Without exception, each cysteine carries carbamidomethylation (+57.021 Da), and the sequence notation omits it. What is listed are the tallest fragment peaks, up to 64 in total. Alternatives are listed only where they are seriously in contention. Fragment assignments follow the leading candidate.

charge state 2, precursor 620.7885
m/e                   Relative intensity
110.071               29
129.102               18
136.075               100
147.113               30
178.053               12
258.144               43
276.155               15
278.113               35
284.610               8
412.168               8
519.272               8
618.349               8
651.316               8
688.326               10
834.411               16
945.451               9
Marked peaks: 129.102: y1-H2O; 136.075: Imm-Y; 147.113: y1; 258.144: y2-H2O; 276.155: y2; 278.113: b2; 519.272: y4; 618.349: y5; 834.411: y7; 945.451: y8-H2O
Top hit: YNESEVKDEK, near certain, 99%
Error: +0.4 ppm | Protein match: Actin-binding protein F (abpF, Q54ET6) | Position in protein: 1091-1100 | Species: Dictyostelium discoideum | Residues the ladder does not order: Y1-N2, S4-E5, K7-D8

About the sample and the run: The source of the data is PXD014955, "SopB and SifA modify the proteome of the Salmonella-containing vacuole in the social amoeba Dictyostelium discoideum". Species listed for the study: Dictyostelium discoideum and Salmonella enterica subsp. enterica serovar Typhimurium str. 14028S. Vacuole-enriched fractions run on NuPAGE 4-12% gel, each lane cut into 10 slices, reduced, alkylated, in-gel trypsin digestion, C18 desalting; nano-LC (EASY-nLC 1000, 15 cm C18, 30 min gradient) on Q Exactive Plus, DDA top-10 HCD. Conditions of this sample: fraction: gel slice 3. Protein digestion was performed with trypsin. The spectra were recorded with HCD fragmentation.